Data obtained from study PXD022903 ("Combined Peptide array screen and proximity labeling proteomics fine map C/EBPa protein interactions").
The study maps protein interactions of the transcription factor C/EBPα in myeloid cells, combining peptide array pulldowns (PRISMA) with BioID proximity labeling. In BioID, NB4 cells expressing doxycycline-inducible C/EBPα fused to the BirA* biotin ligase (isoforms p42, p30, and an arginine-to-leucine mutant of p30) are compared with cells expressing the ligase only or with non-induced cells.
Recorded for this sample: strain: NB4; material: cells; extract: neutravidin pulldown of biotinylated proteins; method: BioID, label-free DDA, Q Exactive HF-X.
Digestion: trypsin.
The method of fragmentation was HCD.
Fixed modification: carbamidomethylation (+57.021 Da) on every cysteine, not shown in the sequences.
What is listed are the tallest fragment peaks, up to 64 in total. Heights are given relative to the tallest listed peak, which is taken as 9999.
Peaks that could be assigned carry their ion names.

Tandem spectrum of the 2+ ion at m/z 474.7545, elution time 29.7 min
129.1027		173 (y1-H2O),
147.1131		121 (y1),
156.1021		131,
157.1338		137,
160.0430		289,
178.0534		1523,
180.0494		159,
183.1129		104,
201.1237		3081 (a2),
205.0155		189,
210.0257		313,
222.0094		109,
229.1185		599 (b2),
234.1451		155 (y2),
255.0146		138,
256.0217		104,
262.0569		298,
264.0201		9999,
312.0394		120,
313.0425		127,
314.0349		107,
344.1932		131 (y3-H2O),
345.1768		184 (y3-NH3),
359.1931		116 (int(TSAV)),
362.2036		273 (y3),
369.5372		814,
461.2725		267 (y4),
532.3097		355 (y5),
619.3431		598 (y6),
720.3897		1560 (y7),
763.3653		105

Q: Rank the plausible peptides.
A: DITSAVQSK
Certainty: near certain
Other possibilities: none in contention

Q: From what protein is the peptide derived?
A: Nuclear receptor coactivator 6 (NCOA6, Q14686), residues 2050 to 2058.

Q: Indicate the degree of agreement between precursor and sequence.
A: The error is +2.2 ppm relative to the theoretical m/z of 474.7535.

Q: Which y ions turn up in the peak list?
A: y1, y2, y3, y4, y5, y6 and y7.